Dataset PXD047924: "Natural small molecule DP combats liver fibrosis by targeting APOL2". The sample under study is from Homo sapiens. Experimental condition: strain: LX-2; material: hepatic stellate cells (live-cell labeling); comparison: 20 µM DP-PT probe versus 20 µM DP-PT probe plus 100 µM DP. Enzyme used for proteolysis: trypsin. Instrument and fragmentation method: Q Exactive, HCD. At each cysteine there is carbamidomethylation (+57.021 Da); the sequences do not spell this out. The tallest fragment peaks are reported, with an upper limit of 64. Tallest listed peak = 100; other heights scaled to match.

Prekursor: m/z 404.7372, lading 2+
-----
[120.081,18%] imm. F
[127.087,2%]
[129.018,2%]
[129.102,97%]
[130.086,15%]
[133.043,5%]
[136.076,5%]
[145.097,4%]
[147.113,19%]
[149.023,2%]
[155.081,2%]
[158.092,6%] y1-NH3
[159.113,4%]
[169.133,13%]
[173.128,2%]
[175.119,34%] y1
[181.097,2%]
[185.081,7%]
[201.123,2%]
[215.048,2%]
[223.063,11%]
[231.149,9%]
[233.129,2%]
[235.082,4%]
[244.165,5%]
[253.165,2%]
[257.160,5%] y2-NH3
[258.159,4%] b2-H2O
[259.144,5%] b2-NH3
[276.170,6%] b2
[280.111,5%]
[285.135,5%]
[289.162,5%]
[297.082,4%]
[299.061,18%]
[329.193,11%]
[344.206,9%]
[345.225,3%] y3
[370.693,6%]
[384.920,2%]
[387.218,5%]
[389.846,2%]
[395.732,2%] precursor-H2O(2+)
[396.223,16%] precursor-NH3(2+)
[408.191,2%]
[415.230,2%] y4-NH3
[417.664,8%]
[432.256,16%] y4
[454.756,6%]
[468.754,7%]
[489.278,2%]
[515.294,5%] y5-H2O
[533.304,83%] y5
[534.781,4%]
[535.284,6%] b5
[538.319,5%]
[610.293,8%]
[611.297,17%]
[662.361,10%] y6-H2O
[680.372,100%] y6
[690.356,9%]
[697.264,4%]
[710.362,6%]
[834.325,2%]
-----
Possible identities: {"KFTSAVR": "99%"}
Mods: none | Theoretical neutral mass: 807.4603 Da | Share of listed intensity explained: 46% | Cleavages seen: 6 of 6 | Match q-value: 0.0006 | Taxon: Homo sapiens | Observed mass: 807.460 Da